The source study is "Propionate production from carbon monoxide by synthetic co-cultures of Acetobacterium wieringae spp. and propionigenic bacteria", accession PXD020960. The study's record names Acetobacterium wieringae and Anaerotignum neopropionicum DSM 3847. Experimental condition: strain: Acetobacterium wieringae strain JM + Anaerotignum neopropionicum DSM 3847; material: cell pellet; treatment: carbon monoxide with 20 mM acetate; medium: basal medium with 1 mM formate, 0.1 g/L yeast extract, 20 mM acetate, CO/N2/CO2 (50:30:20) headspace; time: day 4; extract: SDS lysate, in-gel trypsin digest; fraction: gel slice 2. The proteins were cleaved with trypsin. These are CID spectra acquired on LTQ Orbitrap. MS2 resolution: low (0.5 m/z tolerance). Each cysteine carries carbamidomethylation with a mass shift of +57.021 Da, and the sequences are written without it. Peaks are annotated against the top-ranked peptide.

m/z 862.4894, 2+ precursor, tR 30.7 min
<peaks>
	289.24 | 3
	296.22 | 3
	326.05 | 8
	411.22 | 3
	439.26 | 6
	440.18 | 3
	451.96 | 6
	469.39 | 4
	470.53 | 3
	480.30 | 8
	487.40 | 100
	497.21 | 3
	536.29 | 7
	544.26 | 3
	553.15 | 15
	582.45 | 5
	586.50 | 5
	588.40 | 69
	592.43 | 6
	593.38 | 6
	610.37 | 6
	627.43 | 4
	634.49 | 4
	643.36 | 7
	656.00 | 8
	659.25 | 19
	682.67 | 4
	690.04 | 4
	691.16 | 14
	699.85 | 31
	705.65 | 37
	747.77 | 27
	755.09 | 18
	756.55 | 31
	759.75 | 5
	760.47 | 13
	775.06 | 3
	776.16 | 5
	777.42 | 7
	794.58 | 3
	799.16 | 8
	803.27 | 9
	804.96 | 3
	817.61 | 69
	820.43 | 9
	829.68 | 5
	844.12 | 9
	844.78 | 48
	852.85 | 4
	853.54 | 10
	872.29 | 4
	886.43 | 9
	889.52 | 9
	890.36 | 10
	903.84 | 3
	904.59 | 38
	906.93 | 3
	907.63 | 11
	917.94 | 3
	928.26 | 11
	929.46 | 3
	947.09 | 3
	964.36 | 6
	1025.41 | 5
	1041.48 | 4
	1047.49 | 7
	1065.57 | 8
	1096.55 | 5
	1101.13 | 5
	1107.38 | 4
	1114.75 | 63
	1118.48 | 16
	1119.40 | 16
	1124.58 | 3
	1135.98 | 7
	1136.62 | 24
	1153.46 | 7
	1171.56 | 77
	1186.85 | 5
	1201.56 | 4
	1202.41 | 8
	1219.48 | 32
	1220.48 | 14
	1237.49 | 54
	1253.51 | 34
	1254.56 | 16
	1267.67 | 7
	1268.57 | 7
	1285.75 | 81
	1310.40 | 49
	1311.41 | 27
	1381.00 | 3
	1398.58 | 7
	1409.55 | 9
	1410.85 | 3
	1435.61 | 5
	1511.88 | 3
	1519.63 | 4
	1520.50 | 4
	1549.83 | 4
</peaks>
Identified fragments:
289.24: y3 +GGR
487.40: y5 +PT
588.40: y6 +T
659.25: y7 +A
760.47: y8 +T
817.61: y9 +G
904.59: y10 +S
1114.75: y12 +PL
1171.56: y13 +G
1285.75: y14 +N
699.85: y15++ +I
1511.88: y16 +I
756.55: y16++
326.05: b3 +IVI
439.26: b4 +I
610.37: b6 +NG
820.43: b8 +PL
907.63: b9 +S
1065.57: b11 +GT
1136.62: b12 +A
1549.83: b17
469.39: y5-H2O
886.43: y10-H2O
1267.67: y14-H2O
691.16: y15-H2O++
747.77: y16-H2O++
536.29: b5-NH3
592.43: b6-H2O
593.38: b6-NH3
889.52: b9-H2O
582.45: a6
853.54: p-H2O++
First choice: IVIINGPLSGTATPTGGR [0.99]
PTMs: none; Elemental formula: C75H130N22O24; Mass error: +0.8 ppm; Intensity explained: 54%; Bond coverage: 13 of 17; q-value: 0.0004; From protein: Aldehyde ferredoxin oxidoreductase family protein (FXB42_01365, A0A5D0WVH4); Organism: Acetobacterium wieringae; Measured neutral mass: 1722.964 Da